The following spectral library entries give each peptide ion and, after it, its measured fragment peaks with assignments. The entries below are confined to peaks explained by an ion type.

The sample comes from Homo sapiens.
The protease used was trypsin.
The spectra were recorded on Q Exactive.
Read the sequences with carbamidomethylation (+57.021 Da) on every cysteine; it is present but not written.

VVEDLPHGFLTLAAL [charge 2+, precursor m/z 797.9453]
171.149 4 a2
199.144 3 b2
203.139 3 y2
552.292 4 int(PHGFL)
595.813 8 b11-H2O^2
604.820 2 b11^2
635.330 8 b6-H2O
653.344 4 b6
748.419 5 y14^2
790.409 4 b7
847.426 4 b8
966.502 7 a9
994.499 39 b9
1107.580 30 b10
1190.621 100 b11-H2O
1208.635 46 b11
1303.701 18 b12-H2O
1321.724 16 b12
1392.763 14 b13
Reliability: confident, 99%

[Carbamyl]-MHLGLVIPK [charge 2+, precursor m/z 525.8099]
129.103 7 y1-H2O
147.113 5 y1
223.156 4 int(HL-CO)
226.155 12 y2-H2O
244.166 59 y2
251.150 10 int(HL)
284.197 4 int(LGL)
312.113 41 b2
357.250 6 y3
383.262 18 int(LGLV)
421.255 4 int(HLGL)
425.197 21 b3
438.788 12 y8^2
482.218 46 b4
567.308 19 a5
595.303 100 b5
626.424 32 y6
666.378 18 a6
694.371 83 b6
739.509 31 y7
807.453 13 b7
Reliability: probable, 90%